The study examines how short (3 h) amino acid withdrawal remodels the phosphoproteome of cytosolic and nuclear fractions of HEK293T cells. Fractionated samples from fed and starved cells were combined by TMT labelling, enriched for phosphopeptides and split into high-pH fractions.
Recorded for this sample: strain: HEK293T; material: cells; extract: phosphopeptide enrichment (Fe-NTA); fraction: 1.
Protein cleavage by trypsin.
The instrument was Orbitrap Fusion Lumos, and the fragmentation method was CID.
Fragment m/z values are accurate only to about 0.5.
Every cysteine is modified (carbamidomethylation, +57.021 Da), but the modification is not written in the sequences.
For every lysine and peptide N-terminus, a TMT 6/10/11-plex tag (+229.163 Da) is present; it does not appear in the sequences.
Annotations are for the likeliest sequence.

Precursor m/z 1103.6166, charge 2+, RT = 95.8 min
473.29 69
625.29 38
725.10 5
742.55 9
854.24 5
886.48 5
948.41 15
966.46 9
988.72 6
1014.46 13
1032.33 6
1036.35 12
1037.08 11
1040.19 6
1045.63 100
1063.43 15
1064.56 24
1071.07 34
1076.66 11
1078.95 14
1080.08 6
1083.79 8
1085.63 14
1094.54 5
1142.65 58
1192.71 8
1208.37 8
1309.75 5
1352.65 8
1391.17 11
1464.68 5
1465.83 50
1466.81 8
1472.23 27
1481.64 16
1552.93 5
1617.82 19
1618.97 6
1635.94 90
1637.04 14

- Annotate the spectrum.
  473.29 (y2 +PK) | 1064.56 (y7) | 1192.71 (y9 +GA) | 1464.68 (y12 +GSQ) | 742.55 (b5) | 886.48 (b7 +GS) | 1014.46 (b8 +Q) | 1142.65 (b10 +GA) | 1352.65 (b12 +PL) | 1465.83 (b13 +L) | 1552.93 (b14 +S) | 966.46 (y7-H3PO4) | 1309.75 (y11-H3PO4) | 1635.94 (b15-H3PO4) | 1466.81 (b13 isotope) | 1637.04 (b15-H3PO4 isotope)

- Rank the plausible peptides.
  LLASQGSQGAPLLST[Phospho]PK
Assignment confidence: strong, 95%

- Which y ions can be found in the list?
  y2, y7, y9 and y12.